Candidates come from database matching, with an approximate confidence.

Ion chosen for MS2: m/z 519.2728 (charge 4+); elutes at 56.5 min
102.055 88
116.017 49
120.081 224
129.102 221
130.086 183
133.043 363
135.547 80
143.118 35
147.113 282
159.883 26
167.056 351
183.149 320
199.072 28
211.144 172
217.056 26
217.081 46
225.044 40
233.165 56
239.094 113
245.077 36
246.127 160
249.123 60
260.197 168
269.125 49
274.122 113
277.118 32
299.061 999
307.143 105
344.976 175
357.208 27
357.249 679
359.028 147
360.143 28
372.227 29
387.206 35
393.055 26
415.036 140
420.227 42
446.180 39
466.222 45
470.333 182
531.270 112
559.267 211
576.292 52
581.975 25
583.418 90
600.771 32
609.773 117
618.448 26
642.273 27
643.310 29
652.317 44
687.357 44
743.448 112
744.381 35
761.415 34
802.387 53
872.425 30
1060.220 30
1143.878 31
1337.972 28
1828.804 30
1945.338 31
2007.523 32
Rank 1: ERC(cam)IKDEETGLC(cam)LLPLK (prob. 99%)
Modifications: carbamidomethylation on C3 and carbamidomethylation on C12
Chemical formula: C88H152N24O29S2
Share of listed intensity explained: 43%
Species: Mus musculus
Neutral mass: 2073.062 Da
Residues whose order the peaks leave open: E1-C3, E8-G10
Fragment annotation: y1 147.113; y2 260.197; y3 357.249; y4 470.333; y5 583.418; y6 743.448; y6^2 372.227; b3 446.180; b4 559.267; b5 687.357; b6 802.387; b7^2 466.222; b10^2 609.773; y1-18 129.102; y1-17 130.086; b2-17 269.125; b10-18^2 600.771; a1 102.055; a4 531.270; internal-LC(cam)L 387.206; C(cam) immonium 133.043

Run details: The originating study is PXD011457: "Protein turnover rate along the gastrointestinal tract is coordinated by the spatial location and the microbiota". Derived from Mus musculus. Experimental condition: fraction: SAX fraction pH 3. Proteins were subjected to digestion with trypsin. Fragmentation | HCD.